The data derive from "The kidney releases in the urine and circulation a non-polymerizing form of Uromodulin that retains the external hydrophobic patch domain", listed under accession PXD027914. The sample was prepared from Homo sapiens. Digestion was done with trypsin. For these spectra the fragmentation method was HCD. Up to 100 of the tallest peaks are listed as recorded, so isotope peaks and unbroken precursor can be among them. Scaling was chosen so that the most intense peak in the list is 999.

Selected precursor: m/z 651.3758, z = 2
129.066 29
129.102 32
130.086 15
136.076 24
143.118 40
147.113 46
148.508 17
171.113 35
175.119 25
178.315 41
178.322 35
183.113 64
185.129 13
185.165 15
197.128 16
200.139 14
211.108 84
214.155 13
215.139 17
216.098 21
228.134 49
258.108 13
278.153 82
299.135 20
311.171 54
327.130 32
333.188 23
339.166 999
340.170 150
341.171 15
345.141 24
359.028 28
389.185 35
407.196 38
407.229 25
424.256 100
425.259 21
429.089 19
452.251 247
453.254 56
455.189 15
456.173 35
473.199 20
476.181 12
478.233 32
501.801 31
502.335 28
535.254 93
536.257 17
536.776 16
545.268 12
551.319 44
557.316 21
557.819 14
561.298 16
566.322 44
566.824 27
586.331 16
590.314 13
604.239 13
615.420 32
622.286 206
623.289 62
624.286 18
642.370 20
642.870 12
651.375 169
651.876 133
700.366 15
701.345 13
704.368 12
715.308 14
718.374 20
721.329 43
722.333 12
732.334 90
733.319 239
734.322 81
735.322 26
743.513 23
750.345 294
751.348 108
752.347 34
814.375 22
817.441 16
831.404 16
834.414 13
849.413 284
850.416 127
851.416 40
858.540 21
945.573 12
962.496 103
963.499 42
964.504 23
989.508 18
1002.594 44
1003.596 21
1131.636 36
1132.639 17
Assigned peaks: 175.119 [y1]; 502.335 [y4]; 615.420 [y5]; 743.513 [y6]; 858.540 [y7]; 945.573 [y8]; 1002.594 [y9]; 501.801 [y9 2+]; 1131.636 [y10]; 566.322 [y10 2+]; 171.113 [b2]; 557.316 [y10-H2O 2+]; 339.166 [b4-H2O]; 143.118 [a2]; 642.370 [precursor-H2O 2+]; 651.375 [precursor 2+]; 340.170 [b4-H2O iso1]; 341.171 [b4-H2O iso2]; 557.819 [y10-H2O 2+ iso1]; 566.824 [y10 2+ iso1]; 642.870 [precursor-H2O 2+ iso1]; 651.876 [precursor 2+ iso1]; 1003.596 [y9 iso1]; 1132.639 [y10 iso1]
Sequence: GLEGSDKLTILR, almost certain
Modified residues: none
Molecular formula: C56H100N16O19
Calculated mass: 1300.7351 Da
Mass error: +1.5 ppm
Matched intensity: 35%
Backbone bonds with an ion: 8 of 11
Order not shown by the fragments: G1-L2, T9-L11